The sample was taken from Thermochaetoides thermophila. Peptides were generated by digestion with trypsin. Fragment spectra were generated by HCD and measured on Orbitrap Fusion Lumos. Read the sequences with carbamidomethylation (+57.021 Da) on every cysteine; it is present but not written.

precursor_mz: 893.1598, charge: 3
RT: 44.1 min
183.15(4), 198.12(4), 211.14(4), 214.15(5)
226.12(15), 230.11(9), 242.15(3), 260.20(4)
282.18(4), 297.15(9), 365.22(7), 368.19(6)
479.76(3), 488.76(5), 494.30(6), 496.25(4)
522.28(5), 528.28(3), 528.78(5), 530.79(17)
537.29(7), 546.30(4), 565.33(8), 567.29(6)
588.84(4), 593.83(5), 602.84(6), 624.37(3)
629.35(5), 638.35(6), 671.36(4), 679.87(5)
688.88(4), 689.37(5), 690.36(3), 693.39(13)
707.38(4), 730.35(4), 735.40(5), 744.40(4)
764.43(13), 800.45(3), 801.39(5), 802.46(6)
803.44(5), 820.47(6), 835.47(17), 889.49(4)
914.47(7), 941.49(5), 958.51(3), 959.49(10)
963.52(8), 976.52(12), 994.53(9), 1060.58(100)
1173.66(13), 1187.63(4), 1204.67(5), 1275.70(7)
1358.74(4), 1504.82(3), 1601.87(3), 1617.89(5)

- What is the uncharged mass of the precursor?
  With 1.00728 as the proton mass, (m/z − 1.00728) × 3 = 2676.458 Da.

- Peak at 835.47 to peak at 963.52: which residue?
  The residue matching the gap of 128.05 is glutamine (Q), residue mass 128.06.

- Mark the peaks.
  - 183.15: PL-CO internal
- 198.12: PQ-CO internal
- 211.14: PL internal
- 214.15: a2
- 226.12: PQ internal
- 230.11: TQ internal
- 242.15: b2
- 260.20: y2
- 282.18: PLA internal
- 297.15: PQA internal
- 368.19: PQAA internal
- 488.76: b9-H2O(2+)
- 494.30: y4
- 496.25: PQAAGA internal
- 522.28: y11-NH3(2+)
- 530.79: y11(2+)
- 537.29: b10-H2O(2+)
- 546.30: b10(2+)
- 565.33: y5
- 593.83: b11-H2O(2+)
- 602.84: b11(2+)
- 624.37: PLATQL internal
- 629.35: b12-H2O(2+)
- 638.35: b12(2+)
- 679.87: b13-H2O(2+)
- 688.88: b13(2+)
- 689.37: b6-H2O
- 690.36: b6-NH3
- 693.39: y7
- 707.38: b6
- 744.40: b14-NH3(2+)
- 764.43: y8
- 800.45: b15-H2O(2+)
- 802.46: b7-H2O
- 803.44: b7-NH3
- 820.47: b7
- 835.47: y9
- 889.49: b8-H2O
- 963.52: y10
- 976.52: b9-H2O
- 994.53: b9
- 1060.58: y11
- 1173.66: y12
- 1187.63: b11-NH3
- 1204.67: b11
- 1275.70: b12
- 1358.74: b13-H2O
- 1504.82: b14
- 1617.89: b15

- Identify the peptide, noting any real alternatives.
  QLNIHTISSPLATQLPQAAGAAYALK (99%)

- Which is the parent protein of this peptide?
  2-oxoisovalerate dehydrogenase subunit alpha (CTHT_0043530, G0S8V2, Chaetomium thermophilum), residues 204 to 229.

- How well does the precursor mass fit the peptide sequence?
  From the calculated m/z, 893.1606, an error of -0.9 ppm follows.

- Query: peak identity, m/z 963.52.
  Peak m/z 963.52 -> y10: the last 10 residues (QAAGAAYALK), charge 1+.